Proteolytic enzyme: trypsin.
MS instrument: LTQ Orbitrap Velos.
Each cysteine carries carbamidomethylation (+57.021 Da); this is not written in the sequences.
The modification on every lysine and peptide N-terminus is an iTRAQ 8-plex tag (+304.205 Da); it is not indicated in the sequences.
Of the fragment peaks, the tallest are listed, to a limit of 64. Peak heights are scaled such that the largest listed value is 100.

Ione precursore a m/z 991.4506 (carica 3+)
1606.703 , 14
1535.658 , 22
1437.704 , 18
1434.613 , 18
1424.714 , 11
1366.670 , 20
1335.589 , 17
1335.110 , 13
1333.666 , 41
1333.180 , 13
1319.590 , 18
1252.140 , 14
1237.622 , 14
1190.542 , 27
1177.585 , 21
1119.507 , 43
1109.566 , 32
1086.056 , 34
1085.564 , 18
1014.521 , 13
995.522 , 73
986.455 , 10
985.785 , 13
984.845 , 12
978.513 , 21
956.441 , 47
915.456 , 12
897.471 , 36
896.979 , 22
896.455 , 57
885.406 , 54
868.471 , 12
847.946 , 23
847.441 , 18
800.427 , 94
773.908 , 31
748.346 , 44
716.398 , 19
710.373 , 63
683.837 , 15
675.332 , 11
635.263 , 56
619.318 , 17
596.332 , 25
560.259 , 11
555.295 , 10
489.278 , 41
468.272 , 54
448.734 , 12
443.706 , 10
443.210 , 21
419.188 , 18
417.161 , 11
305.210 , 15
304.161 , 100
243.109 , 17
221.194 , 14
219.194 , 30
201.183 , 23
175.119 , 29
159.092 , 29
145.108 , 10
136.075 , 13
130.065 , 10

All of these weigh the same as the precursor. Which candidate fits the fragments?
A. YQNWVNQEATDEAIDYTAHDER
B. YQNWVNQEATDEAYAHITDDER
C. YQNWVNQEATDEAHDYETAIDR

Answer: B

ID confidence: 0.99
Annotation:
  136.075 imm(Y)
  159.092 imm(W)
  175.119 y1
  243.109 internal-QN
  304.161 y2
  305.210 whole tag
  417.161 internal-EATD
  419.188 y3
  443.210 y7++
  468.272 b1
  560.259 y9++
  596.332 b2
  635.263 y5
  710.373 b3
  748.346 y6
  885.406 y7
  896.455 b4
  956.441 y8
  985.785 precursor-NH3+++
  995.522 b5
  1109.566 b6
  1119.507 y9
  1190.542 y10
  1237.622 b7
  1319.590 y11
  1335.110 b20++
  1366.670 b8
  1434.613 y12
  1437.704 b9
  1535.658 y13
  1606.703 y14